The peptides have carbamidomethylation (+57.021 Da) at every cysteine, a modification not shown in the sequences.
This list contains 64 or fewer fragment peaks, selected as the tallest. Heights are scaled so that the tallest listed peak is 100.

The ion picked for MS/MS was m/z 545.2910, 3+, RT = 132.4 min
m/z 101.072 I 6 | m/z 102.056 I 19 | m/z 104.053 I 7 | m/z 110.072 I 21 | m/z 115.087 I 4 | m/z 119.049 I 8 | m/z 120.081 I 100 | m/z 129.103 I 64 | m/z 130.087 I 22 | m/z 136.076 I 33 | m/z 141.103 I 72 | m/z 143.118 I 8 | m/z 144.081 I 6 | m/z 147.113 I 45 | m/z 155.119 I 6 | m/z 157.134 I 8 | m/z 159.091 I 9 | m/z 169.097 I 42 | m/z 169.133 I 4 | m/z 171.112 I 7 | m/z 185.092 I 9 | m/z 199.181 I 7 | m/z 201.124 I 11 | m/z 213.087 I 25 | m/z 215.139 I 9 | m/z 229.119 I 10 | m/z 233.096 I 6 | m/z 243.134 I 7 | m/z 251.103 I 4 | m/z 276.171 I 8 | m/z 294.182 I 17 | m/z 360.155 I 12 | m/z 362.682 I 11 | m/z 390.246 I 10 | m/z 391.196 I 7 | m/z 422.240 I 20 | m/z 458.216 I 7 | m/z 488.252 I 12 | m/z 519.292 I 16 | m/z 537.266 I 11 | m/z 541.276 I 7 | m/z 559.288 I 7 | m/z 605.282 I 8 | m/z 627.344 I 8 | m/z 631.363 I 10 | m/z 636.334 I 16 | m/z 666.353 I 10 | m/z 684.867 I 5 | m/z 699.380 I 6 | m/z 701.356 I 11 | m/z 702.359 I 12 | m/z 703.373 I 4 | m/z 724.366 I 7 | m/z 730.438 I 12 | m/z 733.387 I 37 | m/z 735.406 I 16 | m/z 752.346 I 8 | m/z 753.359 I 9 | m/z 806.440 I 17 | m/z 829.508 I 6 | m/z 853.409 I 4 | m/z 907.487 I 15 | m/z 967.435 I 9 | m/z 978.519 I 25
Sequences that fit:
#1 PAPDFKATAVVDGAFK 0.99
PTMs: none | Theoretical neutral mass: 1632.8512 Da | Explained intensity: 64% | Backbone bonds with an ion: 12 of 15 | Protein: Peroxiredoxin-2 (PRDX2, P32119) | Location: 11-26 | Neutral mass: 1632.851 Da
Identified fragments: 120.081 immonium F, 129.103 y_1-H2O, 130.087 y_1-NH3, 141.103 a_2, 143.118 internal-AV-CO, 147.113 y_1, 169.097 b_2, 171.112 internal-AV, 185.092 internal-PD-CO, 213.087 internal-PD, 276.171 y_2-H2O, 294.182 y_2, 360.155 internal-PDF, 391.196 internal-DFK, 422.240 y_4, 488.252 internal-PDFK, 537.266 y_5, 559.288 internal-PDFKA, 627.344 y_12++, 636.334 y_6, 684.867 y_13++, 733.387 y_14++, 735.406 y_7, 806.440 y_8, 907.487 y_9, 978.519 y_10

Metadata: This sample is of Homo sapiens origin. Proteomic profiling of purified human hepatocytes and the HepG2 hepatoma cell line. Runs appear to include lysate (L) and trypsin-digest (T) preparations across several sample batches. Experimental condition: method: Q Exactive, LC-MS/MS. Proteins were proteolysed with trypsin. Tandem mass spectra were obtained by HCD.